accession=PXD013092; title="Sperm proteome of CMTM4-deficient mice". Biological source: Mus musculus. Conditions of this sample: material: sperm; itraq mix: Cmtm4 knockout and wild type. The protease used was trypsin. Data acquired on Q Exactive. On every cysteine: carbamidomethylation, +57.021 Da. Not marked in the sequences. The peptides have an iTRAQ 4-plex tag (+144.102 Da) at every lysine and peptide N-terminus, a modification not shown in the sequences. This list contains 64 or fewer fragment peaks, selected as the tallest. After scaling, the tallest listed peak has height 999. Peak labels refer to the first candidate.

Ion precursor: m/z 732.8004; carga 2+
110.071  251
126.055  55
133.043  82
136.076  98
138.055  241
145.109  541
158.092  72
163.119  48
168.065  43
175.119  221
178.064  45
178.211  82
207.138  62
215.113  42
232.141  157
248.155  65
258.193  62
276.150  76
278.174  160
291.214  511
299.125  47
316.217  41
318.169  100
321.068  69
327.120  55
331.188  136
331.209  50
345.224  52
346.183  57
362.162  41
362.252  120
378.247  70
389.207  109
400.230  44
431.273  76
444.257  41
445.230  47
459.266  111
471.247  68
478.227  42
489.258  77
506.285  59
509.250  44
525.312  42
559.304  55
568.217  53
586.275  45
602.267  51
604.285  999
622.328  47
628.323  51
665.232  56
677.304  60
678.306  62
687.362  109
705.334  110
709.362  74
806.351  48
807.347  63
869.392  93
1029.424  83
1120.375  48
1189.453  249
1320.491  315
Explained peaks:
175.119 y1
232.141 y2
345.224 y3
459.266 y4
622.328 y5
709.362 y6
869.392 y7
1029.424 y8
1189.453 y9
276.150 b1
1120.375 b7
158.092 y1-NH3
215.113 y2-NH3
346.183 y6-H2O^2+
248.155 a1
568.217 a3
478.227 internal SYNI
133.043 C(cam) immonium
136.076 Y immonium
145.109 whole tag
Interpretation: MCCCSYNIGR (confidence 0.99)
Mass error: -2.5 ppm | Matched intensity: 32% | Bond coverage: 9 of 9 | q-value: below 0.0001 | Order not fixed by the main ion series: none